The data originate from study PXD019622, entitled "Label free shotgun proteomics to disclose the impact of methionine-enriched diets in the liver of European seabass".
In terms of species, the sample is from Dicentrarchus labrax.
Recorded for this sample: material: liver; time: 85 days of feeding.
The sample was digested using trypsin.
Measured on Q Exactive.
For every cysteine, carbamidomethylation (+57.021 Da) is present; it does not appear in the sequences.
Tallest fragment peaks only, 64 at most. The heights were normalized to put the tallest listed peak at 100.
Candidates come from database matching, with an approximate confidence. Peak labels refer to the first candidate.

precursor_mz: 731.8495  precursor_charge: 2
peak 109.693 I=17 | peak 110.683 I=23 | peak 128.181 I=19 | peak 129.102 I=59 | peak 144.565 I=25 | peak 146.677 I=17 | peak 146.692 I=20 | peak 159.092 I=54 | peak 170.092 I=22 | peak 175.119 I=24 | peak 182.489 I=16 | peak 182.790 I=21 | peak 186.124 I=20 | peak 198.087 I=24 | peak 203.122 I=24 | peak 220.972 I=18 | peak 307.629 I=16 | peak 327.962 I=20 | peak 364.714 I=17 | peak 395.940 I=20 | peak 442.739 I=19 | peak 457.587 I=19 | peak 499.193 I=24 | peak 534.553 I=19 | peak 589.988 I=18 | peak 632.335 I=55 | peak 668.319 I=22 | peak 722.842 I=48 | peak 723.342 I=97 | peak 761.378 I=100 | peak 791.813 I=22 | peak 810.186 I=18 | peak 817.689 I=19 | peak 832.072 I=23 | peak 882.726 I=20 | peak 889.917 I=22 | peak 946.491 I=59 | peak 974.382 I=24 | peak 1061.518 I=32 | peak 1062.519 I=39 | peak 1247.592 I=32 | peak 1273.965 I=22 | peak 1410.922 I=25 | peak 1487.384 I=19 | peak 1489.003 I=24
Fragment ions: 175.119 (y1), 632.335 (y5), 761.378 (y6), 946.491 (y8), 1061.518 (y9), 1247.592 (y10), 198.087 (b2-H2O), 499.193 (b4-H2O), 722.842 (parent-H2O^2), 723.342 (parent-NH3^2), 186.124 (internal GK), 159.092 (Imm-W), 1062.519 (y9+i)
Matches: {"QSWDGKETNIER": 0.99}
Molecular formula: C61H95N19O23
Monoisotopic mass: 1461.6848 Da
Intensity explained: 47%
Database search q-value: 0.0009
From protein: Cellular retinoic acid-binding protein 1 (A0A8C4HPY6)
Organism: Dicentrarchus labrax
Neutral mass: 1461.684 Da
Stretches of unproven order: Q1-S2, G5-K6, T8-E11